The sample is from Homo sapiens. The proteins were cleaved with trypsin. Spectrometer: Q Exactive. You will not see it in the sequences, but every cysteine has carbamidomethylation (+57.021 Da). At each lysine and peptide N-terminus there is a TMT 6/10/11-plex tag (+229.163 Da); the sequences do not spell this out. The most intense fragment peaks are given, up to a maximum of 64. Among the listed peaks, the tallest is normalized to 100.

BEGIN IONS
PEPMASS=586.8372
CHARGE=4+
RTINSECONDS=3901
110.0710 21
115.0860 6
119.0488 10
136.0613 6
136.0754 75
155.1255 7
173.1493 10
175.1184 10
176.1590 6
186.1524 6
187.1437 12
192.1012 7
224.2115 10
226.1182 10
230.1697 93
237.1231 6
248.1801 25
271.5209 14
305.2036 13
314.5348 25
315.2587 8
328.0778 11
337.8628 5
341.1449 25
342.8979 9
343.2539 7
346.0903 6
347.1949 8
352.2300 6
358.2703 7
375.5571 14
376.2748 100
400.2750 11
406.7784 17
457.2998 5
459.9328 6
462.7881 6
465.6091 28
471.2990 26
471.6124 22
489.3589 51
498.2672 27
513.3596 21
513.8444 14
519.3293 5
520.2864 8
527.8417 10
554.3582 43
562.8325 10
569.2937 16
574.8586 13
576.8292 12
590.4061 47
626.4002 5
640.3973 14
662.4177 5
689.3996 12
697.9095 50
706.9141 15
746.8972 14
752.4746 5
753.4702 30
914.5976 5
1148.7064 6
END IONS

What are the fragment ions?
376.2748 y1+; 230.1697 tag ion; 136.0754 imm Y; 489.3589 y2+; 697.9095 b8-H3PO4++; 590.4061 y3+; 753.4702 y4+; 498.2672 b8+++; 471.2990 b4-H3PO4++; 341.1449 internal-PQD; 406.7784 b3-H3PO4++; 640.3973 b7-H3PO4++; 746.8972 b8++; 576.8292 b5++; 527.8417 b5-H3PO4++; 226.1182 internal-PQ; 520.2864 b4++; 347.1949 b4+++

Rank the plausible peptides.
RKS[Phospho]ELPQDVYTIK [99%]

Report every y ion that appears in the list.
y1, y2, y3 and y4.

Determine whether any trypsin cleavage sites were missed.
Count: 2. Location: after R1 and K2.